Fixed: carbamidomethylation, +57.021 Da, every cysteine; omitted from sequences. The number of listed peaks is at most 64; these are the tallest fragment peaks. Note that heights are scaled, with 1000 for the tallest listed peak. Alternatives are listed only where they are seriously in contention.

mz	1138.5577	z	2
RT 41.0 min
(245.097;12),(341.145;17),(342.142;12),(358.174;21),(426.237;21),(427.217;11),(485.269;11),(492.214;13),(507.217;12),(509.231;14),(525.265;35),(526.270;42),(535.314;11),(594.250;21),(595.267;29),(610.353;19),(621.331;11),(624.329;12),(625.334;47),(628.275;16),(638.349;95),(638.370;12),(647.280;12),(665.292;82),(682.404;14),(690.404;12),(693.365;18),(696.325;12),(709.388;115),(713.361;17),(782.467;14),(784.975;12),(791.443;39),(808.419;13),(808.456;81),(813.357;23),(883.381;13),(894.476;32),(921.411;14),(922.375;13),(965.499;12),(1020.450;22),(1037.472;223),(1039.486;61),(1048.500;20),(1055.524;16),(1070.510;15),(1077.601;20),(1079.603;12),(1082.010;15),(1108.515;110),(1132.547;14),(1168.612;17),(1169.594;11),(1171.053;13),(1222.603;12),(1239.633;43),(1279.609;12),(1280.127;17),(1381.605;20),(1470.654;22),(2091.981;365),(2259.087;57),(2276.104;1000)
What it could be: {"LAPENIAVSCIAPGAFASDMNK": 0.99}
Calculated mass: 2275.0977 Da
Cleavages seen: 14 of 21
From protein: D-xylose 1-dehydrogenase (CCNA_01642, A0A0H3C8G0)
Protein positions: 180-201
Taxon: Caulobacter vibrioides
Precursor neutral mass: 2275.101 Da
Stretches of unproven order: P3-N5, P13-G14, A15-F16, D19-K22
Peak assignments: parent (2276.104) | y20 (2091.981) | y10 (1037.472) | b7 (709.388) | y11 (1108.515) | b6 (638.349) | y6 (665.292) | b8 (808.456) | b12 (1239.633) | b8-NH3 (791.443) | b5 (525.265) | y10-NH3 (1020.450) | y5 (594.250) | y13 (1381.605) | a6 (610.353) | b11 (1168.612) | int. PEN (341.145) | b10 (1055.524) | y21(2+) (1082.010) | y8 (883.381) | y4 (507.217) | b12-NH3 (1222.603) | int. PENIAV (624.329) | y6-H2O (647.280) | b6-NH3 (621.331)

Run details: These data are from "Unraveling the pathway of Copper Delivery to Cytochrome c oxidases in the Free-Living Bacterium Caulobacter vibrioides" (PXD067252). The sample comes from Caulobacter vibrioides NA1000. Recorded for this sample: strain: NA1000; material: whole cells. The peptides result from digestion with trypsin. Recorded on timsTOF Pro.